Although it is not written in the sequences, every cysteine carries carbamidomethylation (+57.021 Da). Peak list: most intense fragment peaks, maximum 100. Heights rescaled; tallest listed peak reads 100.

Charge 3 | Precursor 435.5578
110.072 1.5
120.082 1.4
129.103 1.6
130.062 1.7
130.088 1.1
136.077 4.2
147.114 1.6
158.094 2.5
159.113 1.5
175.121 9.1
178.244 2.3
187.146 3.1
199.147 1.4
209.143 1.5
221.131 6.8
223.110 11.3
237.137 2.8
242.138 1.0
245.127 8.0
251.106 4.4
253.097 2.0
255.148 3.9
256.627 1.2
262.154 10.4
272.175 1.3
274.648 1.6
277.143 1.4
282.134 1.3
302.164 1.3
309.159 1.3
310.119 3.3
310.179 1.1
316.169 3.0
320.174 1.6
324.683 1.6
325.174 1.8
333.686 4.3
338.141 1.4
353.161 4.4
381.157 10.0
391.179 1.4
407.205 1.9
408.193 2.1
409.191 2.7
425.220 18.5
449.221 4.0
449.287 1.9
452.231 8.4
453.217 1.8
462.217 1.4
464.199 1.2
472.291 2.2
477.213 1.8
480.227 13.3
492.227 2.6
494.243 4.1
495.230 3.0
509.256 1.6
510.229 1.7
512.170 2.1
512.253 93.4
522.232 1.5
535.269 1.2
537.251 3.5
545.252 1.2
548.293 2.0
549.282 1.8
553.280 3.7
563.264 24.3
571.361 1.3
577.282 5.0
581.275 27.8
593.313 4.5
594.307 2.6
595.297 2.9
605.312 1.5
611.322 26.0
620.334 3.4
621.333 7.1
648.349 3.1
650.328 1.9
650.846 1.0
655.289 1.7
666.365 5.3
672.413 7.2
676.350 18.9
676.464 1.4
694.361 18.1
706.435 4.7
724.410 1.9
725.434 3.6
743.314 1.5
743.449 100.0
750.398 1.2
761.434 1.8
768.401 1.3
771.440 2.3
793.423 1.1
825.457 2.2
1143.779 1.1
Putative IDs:
1. AGDHVTIVSYSR (near certain)
Modifications: none | Precursor error: -0.4 ppm | Intensity explained: 61% | Bonds covered: 8 of 11 | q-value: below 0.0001 | Protein match: Pyruvate dehydrogenase E1 component subunit beta, mitochondrial (pdhb-1, O44451) | Protein positions: 225-236 | Species: Caenorhabditis elegans | Measured neutral mass: 1303.652 Da
Peaks accounted for:
  110.072 immonium H
  136.077 immonium Y
  158.094 y1-NH3
  175.121 y1
  209.143 internal HV-CO
  223.110 internal SY-CO
  237.137 internal HV
  245.127 y2-NH3
  251.106 internal SY
  253.097 internal DH
  256.627 y4²⁺
  262.154 y2
  282.134 b6-H2O²⁺
  310.119 internal GDH
  338.141 internal SYS
  353.161 a4
  381.157 b4
  407.205 y3-H2O
  408.193 y3-NH3
  409.191 internal GDHV
  425.220 y3
  452.231 a5
  453.217 internal DHVT
  462.217 b5-H2O
  480.227 b5
  494.243 y4-H2O
  495.230 y4-NH3
  512.253 y4
  553.280 a6
  563.264 b6-H2O
  581.275 b6
  593.313 y5-H2O
  611.322 y5
  666.365 a7
  676.350 b7-H2O
  694.361 b7
  724.410 y6
  793.423 b8
  825.457 y7

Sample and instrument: The analysed material came from Caenorhabditis elegans. Conditions of this sample: material: whole body; genotype: wild type; treatment: Pseudomonas lurida MYb11; time: 12 h post L4 (young adult); medium: peptone-free medium plates. Proteins were proteolysed with trypsin. Recorded with HCD fragmentation (instrument: Orbitrap Fusion Lumos).